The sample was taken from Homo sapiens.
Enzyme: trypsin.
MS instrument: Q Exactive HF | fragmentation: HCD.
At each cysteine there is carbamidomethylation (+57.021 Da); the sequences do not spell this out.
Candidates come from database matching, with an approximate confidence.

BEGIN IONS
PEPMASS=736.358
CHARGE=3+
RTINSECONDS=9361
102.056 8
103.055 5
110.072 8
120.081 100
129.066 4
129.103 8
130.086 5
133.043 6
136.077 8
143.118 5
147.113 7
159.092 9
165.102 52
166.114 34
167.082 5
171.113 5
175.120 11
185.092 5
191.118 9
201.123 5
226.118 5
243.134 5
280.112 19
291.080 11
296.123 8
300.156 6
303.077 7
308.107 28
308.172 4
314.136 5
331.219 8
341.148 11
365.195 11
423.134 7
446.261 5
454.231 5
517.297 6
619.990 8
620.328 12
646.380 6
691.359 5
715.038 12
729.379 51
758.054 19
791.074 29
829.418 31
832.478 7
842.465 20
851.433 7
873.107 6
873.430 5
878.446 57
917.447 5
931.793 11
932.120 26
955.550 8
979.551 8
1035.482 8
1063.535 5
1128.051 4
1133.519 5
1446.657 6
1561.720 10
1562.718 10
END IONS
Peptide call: GAEPSCPQGSWAFSVSLGELK, probability 90%
PTMs: only the fixed ones; Elemental formula: C97H147N25O32S; Calculated monoisotopic mass: 2206.0365 Da; Organism: Homo sapiens; Precursor neutral mass: 2206.052 Da
Matched peaks: imm. E at 102.056, imm. F at 120.081, b(2) at 129.066, y(1)-H2O at 129.103, y(1)-NH3 at 130.086, imm. C(cam) at 133.043, y(1) at 147.113, imm. W at 159.092, y(4) at 446.261, y(6) at 646.380, y(8) at 832.478, y(9) at 979.551
Apparently also in the isolation window: ADLESESFRPNLSDPSELLLPDQIEK, charge 4, m/z 736.37; its peaks: b(3) at 300.156, y(4) at 517.297, y(6) at 729.379, y(7) at 842.465, y(8) at 955.550, b(14) at 1561.720